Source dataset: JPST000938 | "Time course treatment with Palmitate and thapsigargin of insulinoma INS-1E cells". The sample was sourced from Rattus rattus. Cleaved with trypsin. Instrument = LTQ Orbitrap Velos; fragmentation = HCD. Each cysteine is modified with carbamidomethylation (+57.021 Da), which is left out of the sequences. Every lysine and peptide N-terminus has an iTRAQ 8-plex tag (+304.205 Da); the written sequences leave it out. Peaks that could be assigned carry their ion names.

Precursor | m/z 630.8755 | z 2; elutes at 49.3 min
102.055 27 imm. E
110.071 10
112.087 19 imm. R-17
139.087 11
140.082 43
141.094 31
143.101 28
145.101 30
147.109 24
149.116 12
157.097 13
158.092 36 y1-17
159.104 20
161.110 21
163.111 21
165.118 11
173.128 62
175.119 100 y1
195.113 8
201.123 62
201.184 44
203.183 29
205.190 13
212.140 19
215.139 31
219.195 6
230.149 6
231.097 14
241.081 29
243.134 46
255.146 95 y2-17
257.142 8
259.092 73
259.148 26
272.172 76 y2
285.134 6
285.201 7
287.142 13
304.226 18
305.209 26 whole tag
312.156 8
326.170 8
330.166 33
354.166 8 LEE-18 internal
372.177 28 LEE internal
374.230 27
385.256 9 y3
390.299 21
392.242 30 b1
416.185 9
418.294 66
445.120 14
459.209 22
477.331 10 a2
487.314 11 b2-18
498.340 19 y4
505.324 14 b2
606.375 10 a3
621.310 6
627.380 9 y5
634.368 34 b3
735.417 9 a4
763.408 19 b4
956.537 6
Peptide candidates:
- SLEEIIPR [99%]
Explained intensity: 37%
Backbone bonds with an ion: 7 of 7
Protein: Utrophin (Utrn, G3V7L1)
Precursor neutral mass: 1259.736 Da
Stretches of unproven order: none